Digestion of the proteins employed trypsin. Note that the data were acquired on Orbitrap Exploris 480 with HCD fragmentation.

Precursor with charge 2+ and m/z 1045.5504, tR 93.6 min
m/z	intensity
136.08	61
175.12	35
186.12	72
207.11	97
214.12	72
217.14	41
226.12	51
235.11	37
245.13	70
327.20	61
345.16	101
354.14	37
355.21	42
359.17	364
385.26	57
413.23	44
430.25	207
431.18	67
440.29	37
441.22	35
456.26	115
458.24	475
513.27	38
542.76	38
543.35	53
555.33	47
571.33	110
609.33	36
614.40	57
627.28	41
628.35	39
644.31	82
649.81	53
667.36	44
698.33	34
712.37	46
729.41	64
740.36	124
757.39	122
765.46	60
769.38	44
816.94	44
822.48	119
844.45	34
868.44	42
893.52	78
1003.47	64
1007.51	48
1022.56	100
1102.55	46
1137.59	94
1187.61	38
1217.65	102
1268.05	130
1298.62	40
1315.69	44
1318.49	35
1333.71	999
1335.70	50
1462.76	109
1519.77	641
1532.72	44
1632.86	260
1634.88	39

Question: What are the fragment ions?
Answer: y13 1333.71 | y15 1519.77 | b4 458.24 | b3 359.17 | y16 1632.86 | a4 430.25 | b7-NH3 740.36 | b7 757.39 | y8 822.48 | y4 456.26 | b5 571.33 | y14 1462.76 | internal-MNV 345.16 | y10 1022.56 | y11 1137.59 | y9 893.52 | internal-NV 214.12 | internal-NV-CO 186.12 | b2 245.13 | internal-NVI 327.20 | y7 765.46 | internal-AGP 226.12 | y5 555.33 | y13++ 667.36 | y13-H2O 1315.69 | y3 355.21 | a2 217.14 | b6 628.35 | b4-NH3 441.22

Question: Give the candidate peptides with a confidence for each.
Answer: IMNVIGEPVDEAGPLVTAHK, 0.99

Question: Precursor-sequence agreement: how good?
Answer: -0.7 ppm, based on a calculated m/z of 1045.5512.

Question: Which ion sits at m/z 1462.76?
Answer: The signal at m/z 1462.76 corresponds to y14, namely the last 14 residues (EPVDEAGPLVTAHK), charge 1+.

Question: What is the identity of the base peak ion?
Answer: m/z 1333.71 is identified as y13, representing the last 13 residues (PVDEAGPLVTAHK), charge 1+.